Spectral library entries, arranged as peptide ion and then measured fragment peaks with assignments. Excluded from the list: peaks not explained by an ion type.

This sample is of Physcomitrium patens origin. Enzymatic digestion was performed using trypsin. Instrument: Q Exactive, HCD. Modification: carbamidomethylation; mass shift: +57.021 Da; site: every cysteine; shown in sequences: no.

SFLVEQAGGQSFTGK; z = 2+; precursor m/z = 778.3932
120.080 : 22 "imm(F)",
129.102 : 19 "y1-18",
207.113 : 65 "a2",
235.108 : 91 "b2",
305.178 : 20 "y3",
348.192 : 100 "b3",
781.380 : 73 "y8",
852.408 : 28 "y9",
980.468 : 35 "y10",
1109.513 : 60 "y11",
1208.583 : 28 "y12"
Est. probability: 99%

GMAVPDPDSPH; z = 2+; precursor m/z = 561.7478
110.071 : 24 "imm(H)",
161.074 : 30 "a2",
189.068 : 61 "b2",
253.129 : 23 "y2",
260.106 : 100 "b3",
552.239 : 59 "y5",
764.319 : 42 "y7"
Est. probability: 99%

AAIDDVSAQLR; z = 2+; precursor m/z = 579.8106
115.087 : 25 "a2",
143.082 : 28 "b2",
175.119 : 23 "y1",
487.299 : 34 "y4",
574.331 : 73 "y5",
673.402 : 29 "y6",
788.427 : 50 "y7",
903.455 : 100 "y8"
Est. probability: 99%